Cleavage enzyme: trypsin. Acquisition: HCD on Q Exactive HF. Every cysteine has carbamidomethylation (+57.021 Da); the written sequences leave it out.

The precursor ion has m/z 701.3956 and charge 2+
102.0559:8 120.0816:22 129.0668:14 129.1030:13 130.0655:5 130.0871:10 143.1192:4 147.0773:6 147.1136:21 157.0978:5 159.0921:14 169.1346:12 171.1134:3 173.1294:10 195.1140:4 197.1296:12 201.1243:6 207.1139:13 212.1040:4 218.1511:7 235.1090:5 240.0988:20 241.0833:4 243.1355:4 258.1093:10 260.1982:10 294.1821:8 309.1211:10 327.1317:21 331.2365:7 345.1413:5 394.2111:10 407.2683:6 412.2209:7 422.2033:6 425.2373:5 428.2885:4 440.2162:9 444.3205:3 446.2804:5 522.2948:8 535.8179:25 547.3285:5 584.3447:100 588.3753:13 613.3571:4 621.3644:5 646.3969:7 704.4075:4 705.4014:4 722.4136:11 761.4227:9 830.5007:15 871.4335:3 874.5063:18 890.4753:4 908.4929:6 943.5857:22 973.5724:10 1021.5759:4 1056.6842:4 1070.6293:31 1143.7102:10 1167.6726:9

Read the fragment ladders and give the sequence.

The precursor m/z of 701.3956 at charge 2+ translates to a neutral mass of 1400.777 Da.

y series, read from the C-terminus, starting from water plus a proton (19.018):
y1 147.1136: +128.0958 = K
y2 260.1982: +113.0846 = L/I
y3 446.2804: +186.0822 = W
y4 547.3285: +101.0481 = T
y5 646.3969: +99.0684 = V
y6 761.4227: +115.0258 = D
y7 874.5063: +113.0836 = L/I
y8 973.5724: +99.0661 = V
y9 1070.6293: +97.0569 = P
y10 1167.6726: +97.0433 = P
What remains between the final y ion and the whole peptide (MH+)? 234.11 = maybe A + Y, or F + S, or H + P; order not shown

Putting the steps together: [234.11]PPVLDVTWLK. This is not a full sequence. Each L may be isoleucine.

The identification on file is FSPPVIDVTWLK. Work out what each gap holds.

- FS: calculated 234.100, observed 234.11
Whole peptide: calculated 1400.770 Da, measured 1400.777.

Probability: 99%
Interpreted peaks: 120.0816 [F immonium] | 129.1030 [y1-H2O] | 130.0871 [y1-NH3] | 147.1136 [y1] | 159.0921 [W immonium] | 169.1346 [internal PV-CO] | 173.1294 [internal VT-CO] | 195.1140 [internal PP] | 197.1296 [internal PV] | 201.1243 [internal VT] | 207.1139 [a2] | 235.1090 [b2] | 260.1982 [y2] | 294.1821 [internal PPV] | 407.2683 [internal PPVI] | 446.2804 [y3] | 522.2948 [internal PPVID] | 535.8179 [y9 2+] | 547.3285 [y4] | 584.3447 [y10 2+] | 621.3644 [internal PPVIDV] | 646.3969 [y5] | 761.4227 [y6] | 874.5063 [y7] | 973.5724 [y8] | 1070.6293 [y9] | 1167.6726 [y10]